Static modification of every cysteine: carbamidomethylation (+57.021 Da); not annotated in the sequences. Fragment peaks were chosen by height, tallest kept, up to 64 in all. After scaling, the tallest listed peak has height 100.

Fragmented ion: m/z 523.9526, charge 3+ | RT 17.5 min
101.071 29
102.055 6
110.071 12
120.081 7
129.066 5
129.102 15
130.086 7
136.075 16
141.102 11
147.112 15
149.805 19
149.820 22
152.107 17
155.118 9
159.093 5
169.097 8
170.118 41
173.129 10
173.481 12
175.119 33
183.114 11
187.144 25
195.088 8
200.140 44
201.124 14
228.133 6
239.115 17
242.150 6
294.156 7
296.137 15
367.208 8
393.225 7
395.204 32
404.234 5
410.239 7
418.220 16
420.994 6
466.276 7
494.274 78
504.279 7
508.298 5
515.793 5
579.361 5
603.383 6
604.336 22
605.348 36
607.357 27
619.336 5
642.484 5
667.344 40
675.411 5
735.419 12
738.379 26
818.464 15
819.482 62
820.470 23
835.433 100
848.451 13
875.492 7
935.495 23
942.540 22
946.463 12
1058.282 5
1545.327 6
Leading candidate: THGVVIQPAYK[hydroxyisobutyryl]DR (0.90)
Modified residues: hydroxyisobutyrylation on K11; Molecular formula: C70H112N20O21; Calculated monoisotopic mass: 1568.8311 Da; Error: +3.1 ppm; Share of listed intensity explained: 46%; Cleavages seen: 10 of 12; Source protein: OX-2 membrane glycoprotein (Cd200, O54901); Organism: Mus musculus; Precursor neutral mass: 1568.836 Da
Fragment assignments:
  175.119 y1+
  504.279 y3+
  667.344 y4+
  738.379 y5+
  835.433 y6+
  418.220 y6++
  239.115 b2+
  296.137 b3+
  395.204 b4+
  494.274 b5+
  607.357 b6+
  735.419 b7+
  946.463 y7-NH3+
  367.208 a4+
  466.276 a5+
  579.361 a6+
  294.156 int(HGV)
  393.225 int(HGVV)
  410.239 int(IQPA)
  101.071 imm(Q)
  110.071 imm(H)
  136.075 imm(Y)

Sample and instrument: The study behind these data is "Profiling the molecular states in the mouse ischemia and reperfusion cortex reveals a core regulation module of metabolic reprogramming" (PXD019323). The sample was prepared from Mus musculus. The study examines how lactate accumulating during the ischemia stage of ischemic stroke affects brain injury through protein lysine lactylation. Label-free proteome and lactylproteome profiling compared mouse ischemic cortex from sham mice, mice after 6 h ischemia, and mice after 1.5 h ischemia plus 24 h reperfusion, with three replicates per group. Proteins were digested with trypsin. Fragmentation was carried out by HCD, with Q Exactive Plus as the instrument.